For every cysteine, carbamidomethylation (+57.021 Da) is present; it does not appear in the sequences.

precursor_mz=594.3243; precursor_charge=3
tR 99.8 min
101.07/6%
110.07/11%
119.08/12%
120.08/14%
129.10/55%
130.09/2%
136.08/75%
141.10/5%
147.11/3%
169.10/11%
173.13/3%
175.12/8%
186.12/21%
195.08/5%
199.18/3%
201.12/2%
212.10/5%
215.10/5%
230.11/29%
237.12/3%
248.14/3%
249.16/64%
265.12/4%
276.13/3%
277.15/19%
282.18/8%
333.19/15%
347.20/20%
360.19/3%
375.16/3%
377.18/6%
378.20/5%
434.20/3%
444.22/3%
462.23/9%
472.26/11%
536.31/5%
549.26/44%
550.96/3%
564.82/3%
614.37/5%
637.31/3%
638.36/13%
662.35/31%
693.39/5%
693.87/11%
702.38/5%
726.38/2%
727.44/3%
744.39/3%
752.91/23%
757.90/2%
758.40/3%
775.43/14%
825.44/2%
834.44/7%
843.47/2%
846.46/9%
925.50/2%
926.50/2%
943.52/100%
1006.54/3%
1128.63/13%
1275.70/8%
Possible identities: {"LYTQFGKPALLSDATR": "firm, 99%"}
Elemental formula: C81H129N21O24
Calculated mass: 1779.9519 Da
Precursor mass error: -0.5 ppm
Intensity explained: 85%
Residues whose order the peaks leave open: A14-T15
Ions assigned:
ion	m/z
y_9	943.52
Imm-Y	136.08
a_2	249.16
y_5	549.26
y_6	662.35
internal TQ	230.11
y_14++	752.91
internal GK	186.12
y_3	347.20
b_2	277.15
internal FGK	333.19
Imm-F	120.08
y_7	775.43
y_11	1128.63
y_12++	638.36
internal PA	169.10
y_9++	472.26
y_13-NH3++	693.87
y_8	846.46
y_4	462.23
y_12	1275.70
y_1	175.12
internal PAL	282.18
y_15++	834.44
internal TQF	377.18
Imm-Q	101.07
y_13-H2O++	693.39
b_3	378.20
y_13++	702.38
y_10++	536.31
internal PA-CO	141.10
internal TQ-H2O	212.10
internal YT	265.12
y_11++	564.82
internal YT-CO	237.12
b_3-H2O	360.19
internal QF	276.13
internal TQFG	434.20
b_14-H2O++	744.39
b_9	1006.54
internal QF-CO	248.14
y_7-NH3	758.40
y_4-H2O	444.22
internal LS-CO	173.13
y_15-H2O++	825.44
internal LS	201.12
y_9-NH3	926.50
y_9-H2O	925.50

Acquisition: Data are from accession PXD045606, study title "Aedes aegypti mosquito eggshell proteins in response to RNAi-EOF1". The sample analysed here came from Aedes aegypti aegypti. Aedes aegypti females were injected with dsRNA against eggshell organizing factor 1 (EOF1) or a firefly luciferase control, then blood fed. Eggshells from mature follicles were isolated and their proteins compared by proteomics to find proteins changed by EOF1 knockdown. Sample conditions: material: eggshell from mature ovarian follicles; extract: 6 M guanidine hydrochloride extraction, gel band; time: 4 days after blood meal. Digest: trypsin. Spectra were acquired on Q Exactive Plus.